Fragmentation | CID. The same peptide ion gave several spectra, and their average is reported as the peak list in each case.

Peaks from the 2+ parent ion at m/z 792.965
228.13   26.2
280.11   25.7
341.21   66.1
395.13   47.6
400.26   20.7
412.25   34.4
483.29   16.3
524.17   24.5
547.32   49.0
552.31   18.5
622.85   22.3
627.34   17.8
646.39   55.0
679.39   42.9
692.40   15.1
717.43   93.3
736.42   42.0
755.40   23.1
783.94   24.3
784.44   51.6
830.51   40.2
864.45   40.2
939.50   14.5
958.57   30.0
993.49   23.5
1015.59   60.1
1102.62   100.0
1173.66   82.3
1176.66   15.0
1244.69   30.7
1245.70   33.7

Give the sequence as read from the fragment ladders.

The precursor m/z of 792.965 at charge 2+ translates to a neutral mass of 1583.915 Da.

y ladder from the C-terminus, baseline water + proton = 19.018:
y? 400.26: +381.24 = a gap (residues unknown)
y? 547.32: +147.06 = F
y? 646.39: +99.07 = V
y? 717.43: +71.04 = A
y? 830.51: +113.08 = L/I
y? 958.57: +128.06 = Q
y? 1015.59: +57.02 = G
y? 1102.62: +87.03 = S
y? 1173.66: +71.04 = A
y? 1244.69: +71.03 = A
Last y -> MH+ (whole peptide): 340.23 = a gap (residues unknown)

b series, N-terminal residue first, counted from a proton (1.007):
b2 228.13: +227.12 = a gap (could be A + R, or L/I + N, or Q + V, in either order)
b3 341.21: +113.08 = L/I
b4 412.25: +71.04 = A
b5 483.29: +71.04 = A
b7 627.34: +144.05 = a gap (could be G + S, in either order)
b8 755.40: +128.06 = Q
b10 939.50: +184.10 = a gap (could be P + S, in either order)

Partial sequence: <gap 227.12>LAASGQLAVF<gap 381.24>. L = Leu or Ile.

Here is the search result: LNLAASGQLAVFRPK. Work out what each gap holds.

LN accounts for the 227.12 gap (calc. 227.127).
RPK accounts for the 381.24 gap (calc. 381.249).
The whole peptide comes to 1583.915 Da, against 1583.915 measured.

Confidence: confident
Assigned peaks:
y(3)	400.26
y(4)	547.32
y(5)	646.39
y(6)	717.43
y(7)	830.51
y(8)	958.57
y(9)	1015.59
y(10)	1102.62
y(11)	1173.66
y(12)	1244.69
y(12)++	622.85
y(13)++	679.39
y(14)++	736.42
b(2)	228.13
b(3)	341.21
b(4)	412.25
b(5)	483.29
b(7)	627.34
b(8)	755.40
b(10)	939.50
b(6)-H2O	552.31
precursor-H2O++	783.94
precursor-NH3++	784.44
y(12) isotope	1245.70